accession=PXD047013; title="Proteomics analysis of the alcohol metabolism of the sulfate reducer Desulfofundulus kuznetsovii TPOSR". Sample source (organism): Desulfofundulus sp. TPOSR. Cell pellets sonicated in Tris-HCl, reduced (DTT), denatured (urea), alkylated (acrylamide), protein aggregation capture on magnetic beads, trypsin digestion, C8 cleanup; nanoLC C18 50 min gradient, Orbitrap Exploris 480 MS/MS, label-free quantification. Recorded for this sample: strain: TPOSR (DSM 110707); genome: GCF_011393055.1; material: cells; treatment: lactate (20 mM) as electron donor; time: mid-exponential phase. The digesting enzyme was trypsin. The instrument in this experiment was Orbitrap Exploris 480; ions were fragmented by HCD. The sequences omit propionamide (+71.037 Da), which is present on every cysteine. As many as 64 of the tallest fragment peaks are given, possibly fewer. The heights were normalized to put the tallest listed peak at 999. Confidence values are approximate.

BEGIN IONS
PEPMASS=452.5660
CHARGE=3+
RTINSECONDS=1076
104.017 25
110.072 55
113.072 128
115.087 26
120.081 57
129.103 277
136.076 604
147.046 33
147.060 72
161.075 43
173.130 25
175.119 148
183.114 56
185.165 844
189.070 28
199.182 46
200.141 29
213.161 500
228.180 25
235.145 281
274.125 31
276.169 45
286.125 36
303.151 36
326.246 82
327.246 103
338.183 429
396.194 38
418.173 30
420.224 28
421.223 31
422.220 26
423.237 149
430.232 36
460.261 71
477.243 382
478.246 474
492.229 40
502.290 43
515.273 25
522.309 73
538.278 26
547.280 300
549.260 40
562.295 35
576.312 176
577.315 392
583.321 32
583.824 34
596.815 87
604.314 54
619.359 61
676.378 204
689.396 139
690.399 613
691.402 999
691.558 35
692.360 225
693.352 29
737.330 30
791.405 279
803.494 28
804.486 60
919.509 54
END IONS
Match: YVCKDGPVFTR (almost certain, 99%)
Mods: only the fixed ones; Calculated monoisotopic mass: 1354.6704 Da; Share of listed intensity explained: 26%; Protein: Heterodisulfide reductase subunit F (GFC01_12495, A0A6N7IV98); Precursor neutral mass: 1354.676 Da
Labelled peaks: 120.081 -> immonium F | 136.076 -> immonium Y | 175.119 -> y(1) | 235.145 -> a(2) | 276.169 -> y(2) | 423.237 -> y(3) | 460.261 -> y(8) 2+ | 522.309 -> y(4) | 538.278 -> y(9)-H2O 2+ | 547.280 -> y(9) 2+ | 596.815 -> y(10) 2+ | 619.359 -> y(5) | 676.378 -> y(6) | 737.330 -> b(6) | 791.405 -> y(7) | 919.509 -> y(8)
Probable second peptide in the scan: VILVGGSTR (2+), giving 213.161 -> b(2) | 326.246 -> b(3) | 420.224 -> y(4) | 477.243 -> y(5) | 576.312 -> y(6) | 689.396 -> y(7)